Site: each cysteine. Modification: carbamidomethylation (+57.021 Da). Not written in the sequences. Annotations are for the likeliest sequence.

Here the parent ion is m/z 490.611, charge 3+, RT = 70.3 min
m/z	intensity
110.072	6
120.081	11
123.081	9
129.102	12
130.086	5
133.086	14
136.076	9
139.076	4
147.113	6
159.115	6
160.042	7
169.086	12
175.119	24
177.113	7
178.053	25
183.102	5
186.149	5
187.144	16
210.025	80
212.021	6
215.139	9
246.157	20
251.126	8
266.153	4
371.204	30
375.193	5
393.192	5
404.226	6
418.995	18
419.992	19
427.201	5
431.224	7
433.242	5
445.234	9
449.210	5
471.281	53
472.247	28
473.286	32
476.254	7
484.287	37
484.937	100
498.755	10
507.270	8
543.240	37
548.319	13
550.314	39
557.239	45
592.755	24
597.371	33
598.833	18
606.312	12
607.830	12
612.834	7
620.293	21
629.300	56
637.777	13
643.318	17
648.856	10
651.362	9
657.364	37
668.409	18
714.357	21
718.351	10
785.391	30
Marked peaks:
175.119 → y1 +R
246.157 → y2 +A
266.153 → y4++ +RE
550.314 → y10++
607.830 → y11++ +D
657.364 → y12++ +V
371.204 → b3 +RVD
484.287 → b4 +L
597.371 → b5 +L
668.409 → b6 +A
548.319 → b10++
612.834 → b11++ +E
643.318 → y5-NH3
714.357 → y6-NH3
785.391 → y7-NH3
648.856 → y12-NH3++
120.081 → b2-NH3++
484.937 → prec-NH3+++
What it could be:
#1 RVDLLAAAEREAR, confident
Mods: none; Chemical formula: C61H108N22O20; Theoretical neutral mass: 1468.8110 Da; Matched intensity: 39%; Bonds covered: 10 of 12; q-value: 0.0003; Protein match: AIG1-type G domain-containing protein (CHLRE_17g734300v5, A0A2K3CR90); Position in protein: 250-262; Organism: Chlamydomonas reinhardtii; Residues the ladder does not order: A7-E9

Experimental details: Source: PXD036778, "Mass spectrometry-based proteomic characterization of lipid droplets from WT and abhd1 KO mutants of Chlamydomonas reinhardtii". The sample was sourced from Chlamydomonas reinhardtii. Lipid droplets were isolated from nitrogen-starved Chlamydomonas reinhardtii wild type and two abhd1 insertional knockout mutants. Label-free proteomics compares the LD protein composition between the mutants and wild type, with three replicates each. Sample conditions: material: isolated lipid droplets; treatment: nitrogen starvation; genotype: wild type. Proteins were digested with trypsin. Note that the instrument was Q Exactive HF.